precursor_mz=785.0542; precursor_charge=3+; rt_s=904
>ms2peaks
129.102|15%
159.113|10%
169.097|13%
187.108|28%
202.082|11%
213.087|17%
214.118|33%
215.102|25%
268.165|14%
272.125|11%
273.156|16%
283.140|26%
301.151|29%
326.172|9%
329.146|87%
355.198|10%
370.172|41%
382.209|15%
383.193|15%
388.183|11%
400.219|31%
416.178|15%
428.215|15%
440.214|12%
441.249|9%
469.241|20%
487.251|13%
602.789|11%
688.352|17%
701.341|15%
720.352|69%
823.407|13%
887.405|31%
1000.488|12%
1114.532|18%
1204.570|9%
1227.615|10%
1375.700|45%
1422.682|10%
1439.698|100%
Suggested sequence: GGVDVSGGVSVPDINLGEGHM(ox)NVK
Certainty: probable, 90%
Modifications: oxidation on M21
Elemental formula: C98H161N29O36S
Calculated mass: 2352.1380 Da
Share of listed intensity explained: 75%
Bonds covered: 9 of 23
Residues whose order the peaks leave open: G1-V3, S6-V11, P12-D13, G17-E18, G19-K24
Fragment matches: 701.341 = y6; 887.405 = y8; 1000.488 = y9; 1114.532 = y10; 1227.615 = y11; 1439.698 = y13; 720.352 = y13++; 214.118 = b3; 329.146 = b4; 428.215 = b5; 129.102 = y1-H2O; 823.407 = y8-CH4SO; 1375.700 = y13-CH4SO; 1422.682 = y13-NH3; 688.352 = y13-CH4SO++; 301.151 = a4; 400.219 = a5; 159.113 = internal VS-CO; 169.097 = internal VS-H2O; 187.108 = internal VS; 202.082 = internal SGG; 213.087 = internal PD; 215.102 = internal VD; 272.125 = internal GVD; 326.172 = internal PDI; 440.214 = internal PDIN

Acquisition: Sample conditions: strain: H9c2. The sample was digested using trypsin. The experiment used HCD for fragmentation.